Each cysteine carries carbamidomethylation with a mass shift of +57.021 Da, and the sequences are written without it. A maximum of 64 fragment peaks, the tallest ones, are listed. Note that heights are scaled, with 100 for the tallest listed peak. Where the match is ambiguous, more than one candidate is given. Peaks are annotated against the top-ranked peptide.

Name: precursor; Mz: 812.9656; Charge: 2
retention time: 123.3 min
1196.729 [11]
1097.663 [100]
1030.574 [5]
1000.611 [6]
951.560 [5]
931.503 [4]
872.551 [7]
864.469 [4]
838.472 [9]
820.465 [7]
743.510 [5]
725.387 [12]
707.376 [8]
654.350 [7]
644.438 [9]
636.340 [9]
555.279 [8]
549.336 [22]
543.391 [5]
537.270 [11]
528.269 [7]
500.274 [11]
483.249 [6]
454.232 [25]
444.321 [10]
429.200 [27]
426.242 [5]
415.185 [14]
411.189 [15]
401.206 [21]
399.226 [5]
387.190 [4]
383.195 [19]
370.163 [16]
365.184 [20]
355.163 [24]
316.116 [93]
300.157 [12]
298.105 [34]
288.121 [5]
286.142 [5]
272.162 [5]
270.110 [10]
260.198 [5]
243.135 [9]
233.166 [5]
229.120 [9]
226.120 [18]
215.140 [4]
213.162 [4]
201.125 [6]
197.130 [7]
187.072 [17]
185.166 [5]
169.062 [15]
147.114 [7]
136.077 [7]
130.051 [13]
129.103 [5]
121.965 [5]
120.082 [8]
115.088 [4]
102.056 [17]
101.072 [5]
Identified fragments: 147.114 = y1, 260.198 = y2, 444.321 = y4, 543.391 = y5, 644.438 = y6, 743.510 = y7, 872.551 = y8, 1000.611 = y9, 1097.663 = y10, 549.336 = y10²⁺, 1196.729 = y11, 187.072 = b2, 316.116 = b3, 429.200 = b4, 528.269 = b5, 129.103 = y1-H2O, 169.062 = b2-H2O, 298.105 = b3-H2O, 411.189 = b4-H2O, 102.056 = a1, 288.121 = a3, 401.206 = a4, 500.274 = a5, 185.166 = int IV-CO, 197.130 = int VP, 201.125 = int VT, 213.162 = int IV, 215.140 = int EI-CO, 226.120 = int PQ, 229.120 = int EV, 243.135 = int EI, 272.162 = int TVA, 300.157 = int GEI, 355.163 = int PQE, 399.226 = int GEIV, 454.232 = int VPQE, 555.279 = int PQEVT, 654.350 = int PQEVTV, 101.072 = imm Q
Interpretation: EGEIVPQEVTVALLK (prob. 99%)
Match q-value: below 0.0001 | Protein: Uridylate kinase (URA6, Q59KZ3) | Position in protein: 146-160 | Order taken from the database: E1-G2, A12-L13

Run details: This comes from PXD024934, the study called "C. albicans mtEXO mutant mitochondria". The sample was obtained from Candida albicans. Recorded for this sample: material: isolated mitochondria; extract: FASP trypsin digest. Proteolysis: trypsin. MS instrument: LTQ Orbitrap Elite | fragmentation: HCD.